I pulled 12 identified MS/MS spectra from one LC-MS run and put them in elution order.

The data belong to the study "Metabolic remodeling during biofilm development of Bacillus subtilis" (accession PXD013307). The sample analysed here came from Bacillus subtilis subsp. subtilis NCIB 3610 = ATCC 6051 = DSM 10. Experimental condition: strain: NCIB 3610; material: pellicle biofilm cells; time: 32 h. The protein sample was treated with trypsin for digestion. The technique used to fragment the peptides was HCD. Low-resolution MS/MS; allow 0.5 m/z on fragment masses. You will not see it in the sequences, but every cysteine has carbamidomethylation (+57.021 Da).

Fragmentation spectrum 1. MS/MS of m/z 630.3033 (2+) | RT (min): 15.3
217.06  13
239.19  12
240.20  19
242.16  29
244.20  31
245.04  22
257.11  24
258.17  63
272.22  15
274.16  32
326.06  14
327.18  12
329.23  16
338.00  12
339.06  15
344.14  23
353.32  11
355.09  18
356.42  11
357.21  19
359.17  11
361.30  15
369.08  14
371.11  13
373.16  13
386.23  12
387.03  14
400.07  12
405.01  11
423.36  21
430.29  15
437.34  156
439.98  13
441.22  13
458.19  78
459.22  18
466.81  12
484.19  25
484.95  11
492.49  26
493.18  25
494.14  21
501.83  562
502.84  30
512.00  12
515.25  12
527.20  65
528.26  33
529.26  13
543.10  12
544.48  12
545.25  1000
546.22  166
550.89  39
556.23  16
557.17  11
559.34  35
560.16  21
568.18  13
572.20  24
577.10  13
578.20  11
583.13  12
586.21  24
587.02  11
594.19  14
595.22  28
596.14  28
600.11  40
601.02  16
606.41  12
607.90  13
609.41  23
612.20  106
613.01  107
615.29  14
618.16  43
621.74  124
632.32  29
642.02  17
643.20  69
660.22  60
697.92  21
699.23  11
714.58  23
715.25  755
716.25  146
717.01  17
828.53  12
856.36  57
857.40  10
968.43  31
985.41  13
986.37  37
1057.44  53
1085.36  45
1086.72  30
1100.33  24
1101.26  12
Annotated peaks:
274.16,y(2)
545.25,y(5)
660.22,y(6)
437.34,y(8)^2+
501.83,y(9)^2+
559.34,y(10)^2+
258.17,b(3)
600.11,b(6)
715.25,b(7)
986.37,b(10)
1085.36,b(11)
257.11,y(2)-NH3
344.14,y(3)-NH3
527.20,y(5)-H2O
643.20,y(6)-NH3
856.36,y(8)-NH3
968.43,b(10)-H2O
572.20,a(6)
1057.44,a(11)
546.22,y(5) iso1
601.02,b(6) iso1
716.25,b(7) iso1
857.40,y(8)-NH3 iso1
Candidate peptides:
1. AADEGRDPSSVR [0.99]
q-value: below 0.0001 | Source protein: N-acetyl-S-alkylcysteine sulfoxide monooxygenase (cmoJ, O34974) | Residues: 255-266 | Precursor neutral mass: 1258.592 Da

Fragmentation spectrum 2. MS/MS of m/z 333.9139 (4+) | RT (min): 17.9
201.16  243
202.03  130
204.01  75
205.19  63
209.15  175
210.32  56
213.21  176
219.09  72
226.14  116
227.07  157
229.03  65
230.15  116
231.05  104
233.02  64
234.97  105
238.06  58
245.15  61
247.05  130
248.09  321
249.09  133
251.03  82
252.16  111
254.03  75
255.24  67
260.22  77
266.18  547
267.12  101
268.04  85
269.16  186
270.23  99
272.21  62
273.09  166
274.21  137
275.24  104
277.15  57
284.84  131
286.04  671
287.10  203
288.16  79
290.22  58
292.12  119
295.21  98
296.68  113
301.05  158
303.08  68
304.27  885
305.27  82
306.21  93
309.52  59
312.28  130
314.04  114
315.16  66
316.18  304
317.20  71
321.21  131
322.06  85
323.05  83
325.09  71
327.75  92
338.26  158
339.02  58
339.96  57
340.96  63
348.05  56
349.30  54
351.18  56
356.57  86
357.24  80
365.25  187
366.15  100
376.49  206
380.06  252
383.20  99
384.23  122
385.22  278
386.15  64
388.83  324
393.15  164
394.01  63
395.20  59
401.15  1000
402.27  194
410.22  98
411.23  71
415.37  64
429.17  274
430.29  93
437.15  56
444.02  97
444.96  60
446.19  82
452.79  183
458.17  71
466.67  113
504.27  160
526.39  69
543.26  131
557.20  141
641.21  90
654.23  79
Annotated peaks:
304.27,y(2)
401.15,y(3)
388.83,y(6)^2+
452.79,y(7)^2+
266.18,b(3)
429.17,b(4)
557.20,b(5)
327.75,b(6)^2+
385.22,b(7)^2+
248.09,b(3)-H2O
402.27,y(3) iso1
430.29,b(4) iso1
Candidate peptides:
1. GAHYKPDYPER [0.99]
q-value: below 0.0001 | Source protein: Succinate dehydrogenase flavoprotein subunit (sdhA, P08065) | Residues: 530-540 | Precursor neutral mass: 1331.626 Da

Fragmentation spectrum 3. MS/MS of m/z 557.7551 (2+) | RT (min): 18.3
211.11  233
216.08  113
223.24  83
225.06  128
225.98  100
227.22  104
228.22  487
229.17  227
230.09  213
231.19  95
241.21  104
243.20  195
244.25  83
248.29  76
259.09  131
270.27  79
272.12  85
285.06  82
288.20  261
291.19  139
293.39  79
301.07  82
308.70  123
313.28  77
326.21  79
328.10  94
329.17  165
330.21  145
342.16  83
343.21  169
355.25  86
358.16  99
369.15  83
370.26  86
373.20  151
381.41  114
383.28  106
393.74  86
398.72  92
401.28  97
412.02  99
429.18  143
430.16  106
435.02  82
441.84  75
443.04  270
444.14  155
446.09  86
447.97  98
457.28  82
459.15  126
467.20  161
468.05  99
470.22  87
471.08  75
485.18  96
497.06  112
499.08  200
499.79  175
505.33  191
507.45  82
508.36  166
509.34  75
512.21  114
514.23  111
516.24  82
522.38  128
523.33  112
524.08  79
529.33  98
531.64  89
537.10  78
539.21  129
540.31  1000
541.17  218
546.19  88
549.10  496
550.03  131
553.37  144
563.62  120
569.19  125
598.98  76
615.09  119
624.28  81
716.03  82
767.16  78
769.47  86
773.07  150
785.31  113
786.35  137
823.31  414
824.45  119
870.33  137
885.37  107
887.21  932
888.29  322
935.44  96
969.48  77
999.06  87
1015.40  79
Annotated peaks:
569.19,y(4)
716.03,y(5)
773.07,y(6)
887.21,y(7)
1015.40,y(8)
342.16,b(3)
546.19,b(5)
211.11,b(2)-NH3
228.22,b(2) or y(2)-H2O
549.10,p-H2O^2+
888.29,y(7) iso1
Candidate peptides:
1. VQNGM(+15.99)CYVK [0.98]
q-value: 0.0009 | Source protein: Transcriptional regulator (zpcD, S5DW39) | Residues: 73-81 | Precursor neutral mass: 1113.496 Da

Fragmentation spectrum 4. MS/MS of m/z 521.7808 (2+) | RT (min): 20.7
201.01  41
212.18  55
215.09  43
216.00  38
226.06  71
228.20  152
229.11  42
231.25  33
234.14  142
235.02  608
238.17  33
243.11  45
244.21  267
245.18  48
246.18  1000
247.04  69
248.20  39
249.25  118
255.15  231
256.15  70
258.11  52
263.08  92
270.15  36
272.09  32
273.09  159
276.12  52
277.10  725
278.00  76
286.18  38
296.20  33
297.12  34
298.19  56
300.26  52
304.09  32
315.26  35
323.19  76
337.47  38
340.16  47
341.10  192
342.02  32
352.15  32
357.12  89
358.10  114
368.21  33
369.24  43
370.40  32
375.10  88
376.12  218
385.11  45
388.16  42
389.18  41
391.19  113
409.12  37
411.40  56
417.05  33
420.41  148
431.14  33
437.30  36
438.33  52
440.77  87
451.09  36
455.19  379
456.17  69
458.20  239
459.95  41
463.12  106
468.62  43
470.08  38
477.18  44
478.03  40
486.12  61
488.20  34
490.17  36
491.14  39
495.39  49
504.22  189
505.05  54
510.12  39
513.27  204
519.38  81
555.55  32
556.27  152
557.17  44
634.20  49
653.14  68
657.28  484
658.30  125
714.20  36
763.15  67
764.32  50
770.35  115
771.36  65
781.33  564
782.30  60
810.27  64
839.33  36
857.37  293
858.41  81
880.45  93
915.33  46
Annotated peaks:
244.21,y(2)
358.10,y(3)
455.19,y(4)
556.27,y(5)
657.28,y(6)
770.35,y(7)
857.37,y(8)
273.09,b(3)
226.06,y(2)-H2O
340.16,y(3)-H2O
341.10,y(3)-NH3
255.15,b(3)-H2O
368.21,b(4)-H2O
781.33,b(8)-H2O
456.17,y(4) iso1
557.17,y(5) iso1
658.30,y(6) iso1
858.41,y(8) iso1
Candidate peptides:
1. ANSLTTPNPK [0.99]
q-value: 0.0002 | Source protein: Polyketide synthase PksN (pksN, O31782) | Residues: 4345-4354 | Precursor neutral mass: 1041.547 Da

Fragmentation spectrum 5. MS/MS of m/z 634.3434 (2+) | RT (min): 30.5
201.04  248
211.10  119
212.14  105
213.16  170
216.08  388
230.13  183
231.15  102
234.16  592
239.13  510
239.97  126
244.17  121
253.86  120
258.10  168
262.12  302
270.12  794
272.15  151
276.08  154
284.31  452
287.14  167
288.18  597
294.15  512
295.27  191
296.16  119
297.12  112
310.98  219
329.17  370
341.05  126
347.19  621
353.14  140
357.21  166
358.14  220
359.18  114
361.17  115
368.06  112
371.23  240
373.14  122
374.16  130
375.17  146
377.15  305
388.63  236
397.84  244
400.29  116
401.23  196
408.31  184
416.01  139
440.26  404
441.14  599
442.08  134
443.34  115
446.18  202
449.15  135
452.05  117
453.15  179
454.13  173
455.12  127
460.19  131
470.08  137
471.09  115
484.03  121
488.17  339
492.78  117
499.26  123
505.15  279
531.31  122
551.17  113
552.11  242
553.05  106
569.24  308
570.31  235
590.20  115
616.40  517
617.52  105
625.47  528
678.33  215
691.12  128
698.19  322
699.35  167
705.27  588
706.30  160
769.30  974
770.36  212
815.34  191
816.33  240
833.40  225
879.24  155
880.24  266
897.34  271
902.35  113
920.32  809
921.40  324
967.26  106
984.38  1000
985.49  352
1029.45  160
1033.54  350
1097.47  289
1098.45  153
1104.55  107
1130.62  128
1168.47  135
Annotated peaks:
262.12,y(2)
361.17,y(3)
531.31,y(5)
678.33,y(6)
815.34,y(7)
1029.45,y(9)
1130.62,y(10)
239.13,b(2)
453.15,b(4)
590.20,b(5)
244.17,y(2)-H2O
211.10,a(2)
625.47,p-H2O^2+
Candidate peptides:
1. HTTIHFGIVDK [0.90]
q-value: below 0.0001 | Source protein: Uncharacterized protein YgaN (ygaN, P97028) | Residues: 95-105 | Precursor neutral mass: 1266.672 Da

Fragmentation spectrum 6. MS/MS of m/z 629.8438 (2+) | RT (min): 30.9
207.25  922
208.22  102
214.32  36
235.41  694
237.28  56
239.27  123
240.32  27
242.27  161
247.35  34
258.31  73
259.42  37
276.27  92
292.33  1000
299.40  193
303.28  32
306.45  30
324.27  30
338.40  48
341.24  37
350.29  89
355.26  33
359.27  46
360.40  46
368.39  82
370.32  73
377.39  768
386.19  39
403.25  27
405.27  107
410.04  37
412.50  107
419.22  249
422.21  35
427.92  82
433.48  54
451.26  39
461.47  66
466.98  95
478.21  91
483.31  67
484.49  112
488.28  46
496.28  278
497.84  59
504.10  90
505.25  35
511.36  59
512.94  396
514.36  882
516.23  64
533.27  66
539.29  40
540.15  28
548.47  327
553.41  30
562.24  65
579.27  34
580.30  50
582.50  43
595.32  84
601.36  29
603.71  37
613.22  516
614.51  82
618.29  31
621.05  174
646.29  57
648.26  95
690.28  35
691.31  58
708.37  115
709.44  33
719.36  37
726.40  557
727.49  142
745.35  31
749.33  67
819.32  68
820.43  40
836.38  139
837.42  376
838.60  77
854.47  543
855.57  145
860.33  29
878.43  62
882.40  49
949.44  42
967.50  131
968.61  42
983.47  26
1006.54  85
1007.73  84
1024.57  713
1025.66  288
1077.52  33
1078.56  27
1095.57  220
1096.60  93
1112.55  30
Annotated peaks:
276.27,y(2)
377.39,y(3)
514.36,y(4)
613.22,y(5)
726.40,y(6)
854.47,y(7)
427.92,y(7)^2+
967.50,y(8)
484.49,y(8)^2+
1024.57,y(9)
512.94,y(9)^2+
1095.57,y(10)
548.47,y(10)^2+
292.33,b(3)
405.27,b(4)
533.27,b(5)
646.29,b(6)
745.35,b(7)
882.40,b(8)
983.47,b(9)
1112.55,b(10)
359.27,y(3)-H2O
496.28,y(4)-H2O
595.32,y(5)-H2O
708.37,y(6)-H2O
836.38,y(7)-H2O
1006.54,y(9)-H2O
1077.52,y(10)-H2O
516.23,b(5)-NH3
207.25,a(2)
621.05,p-H2O^2+
855.57,y(7) iso1
968.61,y(8) iso1
1025.66,y(9) iso1
1096.60,y(10) iso1
Candidate peptides:
1. YAGLQLVHTEK [0.99]
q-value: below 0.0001 | Source protein: 3-oxo-glucose-6-phosphate:glutamate aminotransferase (ntdA, O07566) | Residues: 395-405 | Precursor neutral mass: 1257.673 Da

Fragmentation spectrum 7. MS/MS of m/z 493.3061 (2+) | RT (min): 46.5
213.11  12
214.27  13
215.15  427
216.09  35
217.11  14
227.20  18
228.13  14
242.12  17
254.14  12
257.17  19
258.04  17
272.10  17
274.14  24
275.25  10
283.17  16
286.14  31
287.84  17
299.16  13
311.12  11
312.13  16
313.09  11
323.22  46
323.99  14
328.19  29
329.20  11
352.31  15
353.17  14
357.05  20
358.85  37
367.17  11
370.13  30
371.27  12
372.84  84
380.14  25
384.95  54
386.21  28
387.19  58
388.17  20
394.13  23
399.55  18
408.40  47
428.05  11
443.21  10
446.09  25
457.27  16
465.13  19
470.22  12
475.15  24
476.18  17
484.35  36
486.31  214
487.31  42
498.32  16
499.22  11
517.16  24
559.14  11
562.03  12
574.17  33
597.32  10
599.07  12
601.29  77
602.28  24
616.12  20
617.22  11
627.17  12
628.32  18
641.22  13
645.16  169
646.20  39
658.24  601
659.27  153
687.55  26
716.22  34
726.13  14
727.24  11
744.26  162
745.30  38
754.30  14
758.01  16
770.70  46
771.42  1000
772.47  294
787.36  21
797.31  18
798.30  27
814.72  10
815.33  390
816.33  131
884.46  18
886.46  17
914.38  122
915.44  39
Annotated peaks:
274.14,y(2)
387.19,y(3)
486.31,y(4)
601.29,y(5)
658.24,y(6)
771.42,y(7)
386.21,y(7)^2+
215.15,b(2)
328.19,b(3)
370.13,y(3)-NH3
484.35,p-H2O^2+
388.17,y(3) iso1
487.31,y(4) iso1
602.28,y(5) iso1
659.27,y(6) iso1
772.47,y(7) iso1
Candidate peptides:
1. TLLGDVLVR [0.99]
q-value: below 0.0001 | Precursor neutral mass: 984.598 Da

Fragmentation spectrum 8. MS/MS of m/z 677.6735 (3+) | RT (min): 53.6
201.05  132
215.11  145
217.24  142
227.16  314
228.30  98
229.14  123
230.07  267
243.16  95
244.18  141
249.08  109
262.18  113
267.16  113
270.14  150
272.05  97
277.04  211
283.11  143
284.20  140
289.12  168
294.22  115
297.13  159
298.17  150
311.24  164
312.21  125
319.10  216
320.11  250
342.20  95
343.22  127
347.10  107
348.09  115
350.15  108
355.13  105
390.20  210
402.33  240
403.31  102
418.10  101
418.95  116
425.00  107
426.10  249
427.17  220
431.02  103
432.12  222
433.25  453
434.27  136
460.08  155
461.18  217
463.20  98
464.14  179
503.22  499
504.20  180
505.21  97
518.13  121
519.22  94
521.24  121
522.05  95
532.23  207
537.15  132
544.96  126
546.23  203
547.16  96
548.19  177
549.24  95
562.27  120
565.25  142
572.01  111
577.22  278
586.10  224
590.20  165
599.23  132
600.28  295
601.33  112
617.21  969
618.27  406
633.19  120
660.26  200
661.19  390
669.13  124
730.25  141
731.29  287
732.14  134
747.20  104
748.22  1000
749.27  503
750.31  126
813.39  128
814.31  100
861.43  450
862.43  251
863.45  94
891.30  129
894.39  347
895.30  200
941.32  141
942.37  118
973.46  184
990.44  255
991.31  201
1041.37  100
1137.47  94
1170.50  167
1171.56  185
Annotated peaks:
289.12,y(2)
402.33,y(3)
503.22,y(4)
617.21,y(5)
748.22,y(6)
861.43,y(7)
990.44,y(8)
1137.47,y(9)
230.07,b(2)
894.39,b(7)
1041.37,b(8)
521.24,b(8)^2+
1170.50,b(9)
272.05,y(2)-NH3
599.23,y(5)-H2O
600.28,y(5)-NH3
731.29,y(6)-NH3
730.25,b(6)-NH3 or y(6)-H2O
504.20,y(4) iso1
601.33,y(5)-NH3 iso1
618.27,y(5) iso1
732.14,y(6)-NH3 iso1
749.27,y(6) iso1
862.43,y(7) iso1
895.30,b(7) iso1
991.31,y(8) iso1
Candidate peptides:
1. TQKPEYFFELMNTINR [0.99]
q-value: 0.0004 | Source protein: Uncharacterized protease YoaZ (yoaZ, O34947) | Residues: 195-210 | Precursor neutral mass: 2029.999 Da

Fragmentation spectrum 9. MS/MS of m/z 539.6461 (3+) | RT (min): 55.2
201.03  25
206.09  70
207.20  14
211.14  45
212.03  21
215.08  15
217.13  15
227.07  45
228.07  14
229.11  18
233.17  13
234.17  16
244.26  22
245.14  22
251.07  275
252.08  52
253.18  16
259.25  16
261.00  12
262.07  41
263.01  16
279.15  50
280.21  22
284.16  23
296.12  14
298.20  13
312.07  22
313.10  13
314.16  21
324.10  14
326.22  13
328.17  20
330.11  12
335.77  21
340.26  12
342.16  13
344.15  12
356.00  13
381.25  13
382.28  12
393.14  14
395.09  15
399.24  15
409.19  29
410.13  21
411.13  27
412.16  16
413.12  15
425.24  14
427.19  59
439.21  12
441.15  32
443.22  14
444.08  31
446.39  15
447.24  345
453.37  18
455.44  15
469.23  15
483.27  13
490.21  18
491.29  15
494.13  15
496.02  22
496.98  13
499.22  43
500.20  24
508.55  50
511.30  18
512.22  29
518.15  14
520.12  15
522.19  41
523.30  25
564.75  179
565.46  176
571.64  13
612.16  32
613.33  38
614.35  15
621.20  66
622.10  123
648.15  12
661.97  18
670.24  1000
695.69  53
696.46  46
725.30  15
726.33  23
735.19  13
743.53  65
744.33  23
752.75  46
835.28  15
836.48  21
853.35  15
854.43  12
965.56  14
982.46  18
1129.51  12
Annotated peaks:
335.77,y(5)^2+
444.08,y(7)^2+
508.55,y(8)^2+
564.75,y(9)^2+
447.24,y(11)^3+
743.53,y(12)^2+
279.15,b(2)
251.07,a(2)
670.24,y(11)^2+ or y(5)
Candidate peptides:
1. MFPILETDRLILR [0.99]
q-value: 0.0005 | Source protein: Uncharacterized N-acetyltransferase YoaA (yoaA, O34569) | Residues: 1-13 | Precursor neutral mass: 1615.916 Da

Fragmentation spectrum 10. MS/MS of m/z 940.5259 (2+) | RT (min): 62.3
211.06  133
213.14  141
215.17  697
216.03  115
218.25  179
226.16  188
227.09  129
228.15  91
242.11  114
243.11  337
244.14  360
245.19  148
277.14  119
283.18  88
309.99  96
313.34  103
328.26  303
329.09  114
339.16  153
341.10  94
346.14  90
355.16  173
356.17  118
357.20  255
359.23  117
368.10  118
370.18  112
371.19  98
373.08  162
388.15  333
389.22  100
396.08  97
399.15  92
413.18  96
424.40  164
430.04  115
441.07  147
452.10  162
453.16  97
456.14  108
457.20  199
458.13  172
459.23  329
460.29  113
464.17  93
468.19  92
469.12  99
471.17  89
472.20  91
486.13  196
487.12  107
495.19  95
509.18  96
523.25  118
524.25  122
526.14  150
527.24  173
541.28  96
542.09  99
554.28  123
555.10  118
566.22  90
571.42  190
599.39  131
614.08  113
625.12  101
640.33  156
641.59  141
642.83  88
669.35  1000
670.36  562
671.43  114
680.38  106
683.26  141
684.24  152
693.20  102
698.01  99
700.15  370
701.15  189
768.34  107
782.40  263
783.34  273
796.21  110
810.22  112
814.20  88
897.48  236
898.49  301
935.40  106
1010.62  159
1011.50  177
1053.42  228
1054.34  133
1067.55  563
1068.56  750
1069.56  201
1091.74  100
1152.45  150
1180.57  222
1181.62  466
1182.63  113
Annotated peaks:
388.15,y(4)
459.23,y(5)
669.35,y(7)
782.40,y(8)
897.48,y(9)
1010.62,y(10)
1067.55,y(11)
1180.57,y(12)
215.17,b(2)
328.26,b(3)
457.20,b(4)
700.15,b(6)
370.18,y(4)-H2O
683.26,b(6)-NH3
796.21,b(7)-NH3
554.28,y(6)-H2O or b(5)-NH3
389.22,y(4) iso1
460.29,y(5) iso1
670.36,y(7) iso1
701.15,b(6) iso1
Candidate peptides:
1. DVIENELGLDIPIAGLAK [0.99]
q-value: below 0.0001 | Source protein: UvrABC system protein C (uvrC, P14951) | Residues: 464-481 | Precursor neutral mass: 1879.037 Da

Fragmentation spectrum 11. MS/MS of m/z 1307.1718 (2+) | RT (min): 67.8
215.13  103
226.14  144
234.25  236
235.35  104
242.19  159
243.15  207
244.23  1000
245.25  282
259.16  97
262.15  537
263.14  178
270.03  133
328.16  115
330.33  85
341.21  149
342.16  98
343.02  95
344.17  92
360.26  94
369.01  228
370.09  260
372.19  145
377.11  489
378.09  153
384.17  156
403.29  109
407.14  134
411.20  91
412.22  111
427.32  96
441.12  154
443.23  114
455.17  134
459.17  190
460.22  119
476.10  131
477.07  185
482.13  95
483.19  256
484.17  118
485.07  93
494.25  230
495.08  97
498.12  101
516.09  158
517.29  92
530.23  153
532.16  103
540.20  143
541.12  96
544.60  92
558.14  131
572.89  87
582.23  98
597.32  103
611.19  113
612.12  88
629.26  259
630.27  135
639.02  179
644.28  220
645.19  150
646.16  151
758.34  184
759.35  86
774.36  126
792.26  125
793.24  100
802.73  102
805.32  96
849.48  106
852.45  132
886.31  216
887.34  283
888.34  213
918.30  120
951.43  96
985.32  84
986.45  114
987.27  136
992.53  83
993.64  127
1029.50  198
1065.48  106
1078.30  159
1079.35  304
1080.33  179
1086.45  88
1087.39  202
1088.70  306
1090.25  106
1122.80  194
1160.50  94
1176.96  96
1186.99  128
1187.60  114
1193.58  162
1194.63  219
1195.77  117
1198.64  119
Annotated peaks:
244.23,y(2)
407.14,y(3)
494.25,y(4)
1193.58,y(10)
243.15,b(2)
372.19,b(3)
459.17,b(4)
629.26,b(6)
792.26,b(7)
992.53,b(9)
1079.35,b(10)
226.14,y(2)-H2O
441.12,b(4)-H2O
540.20,b(5)-H2O
611.19,b(6)-H2O
774.36,b(7)-H2O
215.13,a(2)
530.23,a(5)
495.08,y(4) iso1
630.27,b(6) iso1
1080.33,b(10) iso1
Candidate peptides:
1. IEESVAYLSSIIDDVRESISYPK [0.99]
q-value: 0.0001 | Source protein: Uncharacterized protein YfmG (yfmG, O34722) | Residues: 118-140 | Precursor neutral mass: 2612.329 Da

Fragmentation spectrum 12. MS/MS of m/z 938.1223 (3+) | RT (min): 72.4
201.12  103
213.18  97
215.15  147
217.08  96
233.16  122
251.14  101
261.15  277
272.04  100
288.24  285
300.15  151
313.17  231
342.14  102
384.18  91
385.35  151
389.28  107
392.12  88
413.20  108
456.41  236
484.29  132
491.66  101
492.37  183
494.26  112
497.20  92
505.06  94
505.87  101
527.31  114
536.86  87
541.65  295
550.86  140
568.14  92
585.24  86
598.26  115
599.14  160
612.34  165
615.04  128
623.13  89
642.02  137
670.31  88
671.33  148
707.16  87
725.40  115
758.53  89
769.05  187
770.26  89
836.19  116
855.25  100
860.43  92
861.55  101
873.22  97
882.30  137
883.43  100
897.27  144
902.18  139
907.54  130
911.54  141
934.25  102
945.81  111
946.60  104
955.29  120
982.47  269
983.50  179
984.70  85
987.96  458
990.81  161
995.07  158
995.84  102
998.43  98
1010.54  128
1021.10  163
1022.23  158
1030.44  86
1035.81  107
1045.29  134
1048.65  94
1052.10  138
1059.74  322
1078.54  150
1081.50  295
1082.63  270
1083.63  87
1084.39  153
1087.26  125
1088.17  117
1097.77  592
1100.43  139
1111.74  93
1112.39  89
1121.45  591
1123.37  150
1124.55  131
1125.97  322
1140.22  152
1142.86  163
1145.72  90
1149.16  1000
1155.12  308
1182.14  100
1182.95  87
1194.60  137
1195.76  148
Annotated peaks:
261.15,y(2)
392.12,y(3)
907.54,y(8)
1123.37,y(10)
1035.81,y(18)^2+
1100.43,b(10)
725.40,b(7)-H2O
251.14,a(2)
1124.55,y(10) iso1
Candidate peptides:
1. MFAKPAPEDIISELFTDASEDLMNK [0.99]
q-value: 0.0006 | Source protein: Uncharacterized protein YitL (yitL, O06747) | Residues: 144-168 | Precursor neutral mass: 2811.345 Da